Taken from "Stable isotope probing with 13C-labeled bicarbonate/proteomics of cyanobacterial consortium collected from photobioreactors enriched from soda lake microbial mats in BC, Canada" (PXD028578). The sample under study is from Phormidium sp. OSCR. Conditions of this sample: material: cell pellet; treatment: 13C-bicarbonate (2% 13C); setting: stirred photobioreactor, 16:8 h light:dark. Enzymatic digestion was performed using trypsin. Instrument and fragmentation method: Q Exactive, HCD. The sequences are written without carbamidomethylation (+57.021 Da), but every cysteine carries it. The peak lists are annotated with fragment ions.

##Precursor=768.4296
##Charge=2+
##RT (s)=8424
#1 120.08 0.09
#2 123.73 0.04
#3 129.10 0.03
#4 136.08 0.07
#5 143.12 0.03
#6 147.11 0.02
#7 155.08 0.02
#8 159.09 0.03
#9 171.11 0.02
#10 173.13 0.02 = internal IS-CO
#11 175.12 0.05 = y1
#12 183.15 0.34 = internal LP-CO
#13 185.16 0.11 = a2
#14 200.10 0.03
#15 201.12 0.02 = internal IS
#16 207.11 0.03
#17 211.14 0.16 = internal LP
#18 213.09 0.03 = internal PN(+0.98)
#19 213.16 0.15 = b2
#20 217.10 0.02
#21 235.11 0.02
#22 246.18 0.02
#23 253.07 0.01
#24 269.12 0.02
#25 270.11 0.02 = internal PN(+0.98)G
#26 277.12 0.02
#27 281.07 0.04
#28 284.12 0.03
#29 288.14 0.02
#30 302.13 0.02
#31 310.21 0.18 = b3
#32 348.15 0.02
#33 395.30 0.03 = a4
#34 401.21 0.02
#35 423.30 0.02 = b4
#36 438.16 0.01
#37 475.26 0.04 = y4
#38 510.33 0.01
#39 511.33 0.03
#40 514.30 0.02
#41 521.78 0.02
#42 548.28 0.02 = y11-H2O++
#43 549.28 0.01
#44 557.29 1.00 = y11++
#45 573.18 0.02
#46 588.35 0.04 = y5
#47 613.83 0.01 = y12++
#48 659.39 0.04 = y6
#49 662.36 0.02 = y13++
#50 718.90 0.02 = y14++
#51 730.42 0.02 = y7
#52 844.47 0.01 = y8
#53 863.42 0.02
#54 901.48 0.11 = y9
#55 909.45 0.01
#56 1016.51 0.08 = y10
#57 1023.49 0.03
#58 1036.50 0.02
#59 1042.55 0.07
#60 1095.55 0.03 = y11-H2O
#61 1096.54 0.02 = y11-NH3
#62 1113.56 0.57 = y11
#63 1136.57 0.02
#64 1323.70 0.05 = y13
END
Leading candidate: VLPIPN(+0.98)GNAAISNVR (99%)
Calculated mass: 1534.8467 Da; Precursor neutral mass: 1534.845 Da; Stretches of unproven order: S12-V14